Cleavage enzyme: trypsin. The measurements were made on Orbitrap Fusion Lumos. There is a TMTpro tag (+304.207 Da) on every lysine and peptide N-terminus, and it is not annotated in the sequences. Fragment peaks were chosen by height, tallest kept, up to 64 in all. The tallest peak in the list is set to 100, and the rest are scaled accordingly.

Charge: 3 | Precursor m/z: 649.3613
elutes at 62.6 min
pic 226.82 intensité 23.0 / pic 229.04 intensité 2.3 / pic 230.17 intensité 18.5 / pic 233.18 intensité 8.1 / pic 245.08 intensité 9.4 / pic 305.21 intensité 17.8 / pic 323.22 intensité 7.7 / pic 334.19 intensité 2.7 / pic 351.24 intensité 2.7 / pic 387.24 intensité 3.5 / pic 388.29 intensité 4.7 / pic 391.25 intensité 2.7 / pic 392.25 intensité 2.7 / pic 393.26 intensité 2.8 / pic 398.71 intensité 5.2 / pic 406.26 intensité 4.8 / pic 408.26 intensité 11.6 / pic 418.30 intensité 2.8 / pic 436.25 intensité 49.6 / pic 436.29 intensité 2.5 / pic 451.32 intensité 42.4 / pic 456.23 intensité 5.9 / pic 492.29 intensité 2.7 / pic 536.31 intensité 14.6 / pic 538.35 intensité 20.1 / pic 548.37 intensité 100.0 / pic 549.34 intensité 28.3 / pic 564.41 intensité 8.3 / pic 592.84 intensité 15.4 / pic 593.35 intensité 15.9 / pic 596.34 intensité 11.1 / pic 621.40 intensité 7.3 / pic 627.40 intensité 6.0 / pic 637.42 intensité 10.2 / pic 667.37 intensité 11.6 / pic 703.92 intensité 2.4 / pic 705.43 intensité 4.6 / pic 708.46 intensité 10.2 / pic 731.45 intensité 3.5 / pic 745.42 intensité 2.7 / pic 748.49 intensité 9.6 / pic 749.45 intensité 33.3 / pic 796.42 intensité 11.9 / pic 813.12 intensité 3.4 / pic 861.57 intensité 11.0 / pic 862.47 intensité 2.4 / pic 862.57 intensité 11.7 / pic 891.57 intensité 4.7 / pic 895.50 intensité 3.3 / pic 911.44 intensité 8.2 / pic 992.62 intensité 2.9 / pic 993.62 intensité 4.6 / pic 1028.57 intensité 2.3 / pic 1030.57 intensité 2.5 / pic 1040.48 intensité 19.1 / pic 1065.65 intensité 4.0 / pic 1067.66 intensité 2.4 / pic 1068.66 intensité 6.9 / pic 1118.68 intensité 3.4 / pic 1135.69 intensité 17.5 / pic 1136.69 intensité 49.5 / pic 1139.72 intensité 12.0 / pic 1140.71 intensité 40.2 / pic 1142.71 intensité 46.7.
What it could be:
1. AGYAEDEVVAVSK	99%
Mods: only the fixed ones; Formula: C74[13C]14H142N16[15N]4O28; Error: -1.7 ppm; Bond coverage: 9 of 12; Neutral mass: 1945.062 Da; Residues whose order the peaks leave open: A1-Y3
Assigned peaks:
| m/z | ion |
|---|---|
| 305.21 | tag ion |
| 451.32 | y1 |
| 538.35 | y2 |
| 596.34 | b3 |
| 637.42 | y3 |
| 667.37 | b4 |
| 708.46 | y4 |
| 796.42 | b5 |
| 911.44 | b6 |
| 1040.48 | b7 |